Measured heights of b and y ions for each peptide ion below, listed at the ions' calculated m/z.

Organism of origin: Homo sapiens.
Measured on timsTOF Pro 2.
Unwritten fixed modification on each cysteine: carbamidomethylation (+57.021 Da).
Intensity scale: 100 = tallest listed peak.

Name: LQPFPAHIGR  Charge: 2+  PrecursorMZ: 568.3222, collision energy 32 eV
242.150 94 "b2"; 345.224 100 "y3"; 486.271 24 "b4"; 553.320 78 "y5"
650.373 73 "y6"; 797.442 16 "y7"; 894.494 40 "y8"

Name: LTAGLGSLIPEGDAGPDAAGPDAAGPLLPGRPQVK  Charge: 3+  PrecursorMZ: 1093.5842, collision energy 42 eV
456.282 44 "b5"; 471.293 44 "y4"; 552.848 42 "y10^2"; 581.359 37 "y11^2"
600.335 42 "b7"; 652.396 64 "y13^2"; 713.419 50 "b8"; 781.468 32 "y7"
826.503 100 "b9"; 964.023 54 "y20^2"; 1028.053 46 "y22^2"; 1104.689 49 "y10"
1161.710 31 "y11"; 1178.598 46 "y25^2"; 1227.125 66 "y26^2"; 1232.747 44 "y12"
1283.667 34 "y27^2"; 1303.784 27 "y13"; 1412.235 65 "y30^2"

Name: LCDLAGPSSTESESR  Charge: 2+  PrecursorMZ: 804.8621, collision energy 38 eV
389.149 46 "b3"; 502.233 83 "b4"; 573.270 30 "b5"; 630.292 53 "b6"
708.316 62 "y6"; 795.348 31 "y7"; 901.408 25 "b9"; 979.433 40 "y9"
1036.454 100 "y10"; 1107.491 38 "y11"; 1131.499 65 "b11"; 1220.575 24 "y12"
1335.602 44 "y13"